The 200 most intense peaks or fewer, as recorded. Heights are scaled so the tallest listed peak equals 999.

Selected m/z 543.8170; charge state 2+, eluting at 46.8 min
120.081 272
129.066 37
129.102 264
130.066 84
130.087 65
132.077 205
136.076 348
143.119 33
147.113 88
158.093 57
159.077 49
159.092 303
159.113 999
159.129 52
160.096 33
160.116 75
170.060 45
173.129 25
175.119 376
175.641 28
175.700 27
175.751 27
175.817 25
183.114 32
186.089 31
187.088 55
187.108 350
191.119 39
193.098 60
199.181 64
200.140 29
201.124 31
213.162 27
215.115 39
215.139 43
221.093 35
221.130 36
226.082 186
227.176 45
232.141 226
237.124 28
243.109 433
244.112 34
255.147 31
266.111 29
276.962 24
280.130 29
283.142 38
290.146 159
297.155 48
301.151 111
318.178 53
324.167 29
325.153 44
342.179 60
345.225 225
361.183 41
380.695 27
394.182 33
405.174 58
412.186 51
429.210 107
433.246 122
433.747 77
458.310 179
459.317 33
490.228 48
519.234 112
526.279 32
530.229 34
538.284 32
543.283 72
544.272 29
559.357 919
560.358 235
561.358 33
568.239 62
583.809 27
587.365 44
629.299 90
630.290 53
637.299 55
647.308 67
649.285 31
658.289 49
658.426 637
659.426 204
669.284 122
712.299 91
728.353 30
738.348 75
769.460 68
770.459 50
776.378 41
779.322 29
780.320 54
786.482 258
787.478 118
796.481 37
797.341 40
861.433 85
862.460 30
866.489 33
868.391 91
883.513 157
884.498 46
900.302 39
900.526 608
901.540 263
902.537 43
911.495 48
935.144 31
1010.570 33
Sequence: SVNQVTLLGR, high
Modifications: none
Elemental formula: C46H83N15O15
Monoisotopic mass: 1085.6193 Da
Precursor error: +0.1 ppm
Matched intensity: 54%
Neutral mass: 1085.619 Da
Stretches of unproven order: S1-V2
Explained peaks:
- 158.093: y1-NH3+
- 159.113: a2+
- 160.116: a2+ iso1
- 173.129: internal VT-CO
- 175.119: y1+
- 183.114: internal VT-H2O
- 187.108: b2+
- 199.181: internal LL-CO
- 201.124: internal VT
- 215.115: y2-NH3+
- 215.139: internal TL
- 227.176: internal LL
- 232.141: y2+
- 243.109: internal NQ
- 244.112: internal NQ iso1
- 283.142: b3-H2O+
- 301.151: b3+
- 342.179: internal VNQ
- 345.225: y3+
- 412.186: b4-NH3+
- 429.210: b4+
- 458.310: y4+
- 459.317: y4+ iso1
- 559.357: y5+
- 560.358: y5+ iso1
- 561.358: y5+ iso2
- 658.426: y6+
- 659.426: y6+ iso1
- 769.460: y7-NH3+
- 770.459: y7-NH3+ iso1
- 786.482: y7+
- 900.526: y8+

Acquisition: The peptides result from digestion with trypsin. The instrument used was Q Exactive HF.